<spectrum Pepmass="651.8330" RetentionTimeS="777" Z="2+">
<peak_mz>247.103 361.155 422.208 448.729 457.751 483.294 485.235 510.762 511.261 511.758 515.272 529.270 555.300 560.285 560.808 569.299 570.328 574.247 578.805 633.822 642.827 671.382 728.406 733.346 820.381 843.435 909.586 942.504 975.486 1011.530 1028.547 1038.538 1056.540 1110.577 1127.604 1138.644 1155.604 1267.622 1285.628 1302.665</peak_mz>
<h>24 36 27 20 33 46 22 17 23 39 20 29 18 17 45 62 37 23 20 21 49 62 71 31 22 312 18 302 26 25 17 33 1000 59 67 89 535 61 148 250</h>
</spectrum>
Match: LRNVSTGDVNVE
Probability correct: 99%
Runners-up: none found
Formula: C53H91N17O21
Intensity explained: 74%
Backbone bonds with an ion: 8 of 11
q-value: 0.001
Species: Homo sapiens
Precursor neutral mass: 1301.651 Da
Cleavage: one end was not made by the enzyme
Peak labels:
* 569.299 = b11-H2O++
* 570.328 = b5+
* 642.827 = p-H2O++
* 671.382 = b6+
* 728.406 = b7+
* 733.346 = y7+
* 820.381 = y8+
* 843.435 = b8+
* 942.504 = b9+
* 1028.547 = a10+
* 1038.538 = b10-H2O+
* 1056.540 = b10+
* 1155.604 = b11+
* 1302.665 = p+

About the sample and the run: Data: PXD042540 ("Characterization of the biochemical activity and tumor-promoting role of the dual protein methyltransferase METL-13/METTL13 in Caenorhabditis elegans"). The sample comes from Caenorhabditis elegans. Protease: Glu-C.